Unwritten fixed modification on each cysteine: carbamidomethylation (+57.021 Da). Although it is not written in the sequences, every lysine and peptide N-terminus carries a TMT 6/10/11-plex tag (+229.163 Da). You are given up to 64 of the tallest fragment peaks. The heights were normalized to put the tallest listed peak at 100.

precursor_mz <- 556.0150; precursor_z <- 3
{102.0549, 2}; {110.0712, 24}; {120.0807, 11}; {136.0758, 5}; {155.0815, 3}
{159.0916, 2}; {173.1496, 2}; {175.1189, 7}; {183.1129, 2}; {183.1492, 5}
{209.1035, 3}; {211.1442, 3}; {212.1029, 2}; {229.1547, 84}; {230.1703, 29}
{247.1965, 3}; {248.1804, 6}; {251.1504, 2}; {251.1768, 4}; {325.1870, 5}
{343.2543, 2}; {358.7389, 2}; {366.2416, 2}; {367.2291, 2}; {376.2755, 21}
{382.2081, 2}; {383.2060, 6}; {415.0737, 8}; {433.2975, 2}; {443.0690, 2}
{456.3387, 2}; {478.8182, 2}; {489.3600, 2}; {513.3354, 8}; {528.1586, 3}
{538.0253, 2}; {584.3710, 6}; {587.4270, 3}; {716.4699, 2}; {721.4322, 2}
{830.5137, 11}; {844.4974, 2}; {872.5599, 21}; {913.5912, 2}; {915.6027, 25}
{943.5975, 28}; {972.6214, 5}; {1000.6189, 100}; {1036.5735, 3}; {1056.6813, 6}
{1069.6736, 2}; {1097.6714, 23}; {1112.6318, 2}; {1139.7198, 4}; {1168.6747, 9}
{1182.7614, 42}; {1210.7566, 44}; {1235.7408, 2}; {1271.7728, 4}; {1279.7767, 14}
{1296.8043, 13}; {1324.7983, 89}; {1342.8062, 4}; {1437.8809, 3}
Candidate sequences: {"KEGGLGPLNIPL": 0.99}
Modifications: only the fixed ones; Monoisotopic mass: 1665.0231 Da; Precursor mass error: +0.1 ppm; Matched intensity: 70%; Bonds covered: 9 of 11; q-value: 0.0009; Protein: Peroxiredoxin-2 (PRDX2, P32119); Position in protein: 92-103; Measured neutral mass: 1665.023 Da; Termini: one end was not made by the enzyme
Explained peaks:
102.0549 imm E
155.0815 int GP
211.1442 y2-H2O
229.1547 y2
230.1703 cleaved tag
325.1870 int PLN
358.7389 b2^2
382.2081 int GPLN
587.4270 b1
716.4699 b2
830.5137 b4
915.6027 a5
943.5975 b5
972.6214 a6
1000.6189 b6
1069.6736 a7
1097.6714 b7
1182.7614 a8
1210.7566 b8
1296.8043 a9
1324.7983 b9
1437.8809 b10

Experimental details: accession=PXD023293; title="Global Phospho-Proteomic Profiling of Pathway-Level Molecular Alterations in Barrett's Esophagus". Organism(s): Homo sapiens. Conditions of this sample: material: esophageal biopsy; multiplexed: Barrett's esophagus, paired adjacent normal and non-Barrett's control biopsies. The sample was digested using trypsin. Acquisition was done on Q Exactive HF-X. Fragment m/z values are singly charged equivalents where a charge could be assigned, and as recorded otherwise.